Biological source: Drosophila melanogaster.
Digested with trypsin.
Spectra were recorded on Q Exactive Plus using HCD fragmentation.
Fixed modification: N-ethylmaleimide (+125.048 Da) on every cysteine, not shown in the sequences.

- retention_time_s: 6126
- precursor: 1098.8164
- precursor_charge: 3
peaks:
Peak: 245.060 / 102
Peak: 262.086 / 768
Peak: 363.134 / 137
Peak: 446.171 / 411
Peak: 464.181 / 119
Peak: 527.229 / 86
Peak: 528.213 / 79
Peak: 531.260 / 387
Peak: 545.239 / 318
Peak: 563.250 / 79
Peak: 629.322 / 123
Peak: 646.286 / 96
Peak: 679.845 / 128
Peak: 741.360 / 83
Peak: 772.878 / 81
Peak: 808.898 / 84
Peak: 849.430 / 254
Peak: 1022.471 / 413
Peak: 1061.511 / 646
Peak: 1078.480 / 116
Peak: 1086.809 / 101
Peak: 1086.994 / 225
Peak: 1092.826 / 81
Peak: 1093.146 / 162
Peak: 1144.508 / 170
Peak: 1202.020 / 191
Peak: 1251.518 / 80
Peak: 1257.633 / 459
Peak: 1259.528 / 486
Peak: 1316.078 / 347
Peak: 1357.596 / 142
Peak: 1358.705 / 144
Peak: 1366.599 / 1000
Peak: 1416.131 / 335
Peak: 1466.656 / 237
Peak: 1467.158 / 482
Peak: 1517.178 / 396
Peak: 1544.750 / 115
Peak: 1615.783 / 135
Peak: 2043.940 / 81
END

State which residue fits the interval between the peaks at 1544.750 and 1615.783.
Subtraction gives 71.033, which matches the residue mass of alanine (A) (71.037).

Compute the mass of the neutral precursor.
M = (m/z − 1.00728) × 3 = 3293.427 Da.

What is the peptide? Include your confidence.
NM[Oxidation]TTVTLDDDEPSEDAGETPVPDSKGEETAK [very high]

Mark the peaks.
  245.06 b2-NH3
  262.09 b2
  363.13 b3
  446.17 b4-H2O
  464.18 b4
  531.26 y10++
  545.24 b5-H2O
  563.25 b5
  629.32 y12++
  646.29 b6-H2O
  679.85 y13++
  772.88 y15++
  849.43 y8
  1022.47 y20++
  1061.51 y10
  1078.48 y21-NH3++
  1086.99 y21++
  1093.15 precursor-NH3+++
  1144.51 y22++
  1202.02 y23++
  1257.63 y12
  1259.53 y24++
  1316.08 y25++
  1357.60 y26-H2O++
  1366.60 y26++
  1416.13 y27++
  1466.66 y28++
  1467.16 y28++ M+1
  1517.18 y29++
  1544.75 y15
  1615.78 y16
  2043.94 y20

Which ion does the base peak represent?
Peak m/z 1366.599 -> y26++: the last 26 residues (TLDDDEPSEDAGETPVPDSKGEETAK), charge 2+.